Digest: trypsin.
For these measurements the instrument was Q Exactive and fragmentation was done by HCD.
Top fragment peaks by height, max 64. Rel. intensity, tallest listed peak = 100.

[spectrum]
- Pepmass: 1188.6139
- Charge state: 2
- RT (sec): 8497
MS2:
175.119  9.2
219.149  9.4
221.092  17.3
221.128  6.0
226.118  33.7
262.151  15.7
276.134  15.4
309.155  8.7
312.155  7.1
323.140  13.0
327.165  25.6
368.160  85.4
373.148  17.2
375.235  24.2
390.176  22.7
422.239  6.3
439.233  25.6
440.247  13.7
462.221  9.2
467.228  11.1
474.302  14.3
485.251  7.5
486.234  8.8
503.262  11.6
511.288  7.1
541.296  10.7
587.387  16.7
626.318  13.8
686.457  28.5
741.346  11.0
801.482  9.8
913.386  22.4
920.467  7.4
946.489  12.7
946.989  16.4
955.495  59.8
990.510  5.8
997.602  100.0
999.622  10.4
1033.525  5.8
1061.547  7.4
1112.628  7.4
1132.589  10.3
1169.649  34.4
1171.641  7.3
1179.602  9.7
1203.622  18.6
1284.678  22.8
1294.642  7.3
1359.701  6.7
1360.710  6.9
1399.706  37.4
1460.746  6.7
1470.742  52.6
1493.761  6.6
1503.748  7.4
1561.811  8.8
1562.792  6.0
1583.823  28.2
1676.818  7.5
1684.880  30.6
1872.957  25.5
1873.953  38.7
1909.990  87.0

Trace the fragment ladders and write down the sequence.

From precursor m/z 1188.6139 and charge 2+, the neutral mass comes to 2375.213 Da.

Reading from the C-terminal end, the y series starts at water plus a proton (19.018):
y1 175.119: +156.101 = R
y2 262.151: +87.032 = S
y3 375.235: +113.084 = L/I
y4 474.302: +99.067 = V
y5 587.387: +113.085 = L/I
y6 686.457: +99.070 = V
y7 801.482: +115.025 = D
y9 997.602: +196.120 = perhaps P + V (order unknown)
y10 1112.628: +115.026 = D
y11 1169.649: +57.021 = G
y12 1284.678: +115.029 = D
y13 1399.706: +115.028 = D
y14 1470.742: +71.036 = A
y15 1583.823: +113.081 = L/I
y16 1684.880: +101.057 = T
y18 1909.990: +225.110 = perhaps P + Q (order unknown)
Between the last y ion and the whole peptide (MH+): 466.23 = an unassigned stretch

The b ladder begins at 1.007 (a proton) and is read from the N-terminus:
b2 221.092: +220.085 = perhaps G + Y (order unknown)
b3 368.160: +147.068 = F
b4 467.228: +99.068 = V

Together the steps give [220.085 Da]FV[225.110 Da]TLADDGD[196.120 Da]DVLVLSR, with each open stretch written as its mass. Each L may be isoleucine.

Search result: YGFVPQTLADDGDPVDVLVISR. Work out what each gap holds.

220.085 = YG (calculated 220.085)
225.110 = PQ (calculated 225.111)
196.120 = PV (calculated 196.121)
The whole peptide comes to 2375.201 Da, against 2375.213 measured.

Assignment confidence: 0.90
Ion assignments: 175.119 y1, 221.092 b2, 226.118 PQ internal, 262.151 y2, 309.155 PQT-H2O internal, 312.155 DPV internal, 327.165 PQT internal, 368.160 b3, 375.235 y3, 439.233 a4, 440.247 PQTL internal, 467.228 b4, 474.302 y4, 511.288 PQTLA internal, 587.387 y5, 626.318 PQTLAD internal, 686.457 y6, 801.482 y7, 946.489 y18-H2O(2+), 946.989 y18-NH3(2+), 955.495 y18(2+), 997.602 y9, 1112.628 y10, 1169.649 y11, 1179.602 prec-H2O(2+), 1284.678 y12, 1399.706 y13, 1470.742 y14, 1583.823 y15, 1684.880 y16, 1909.990 y18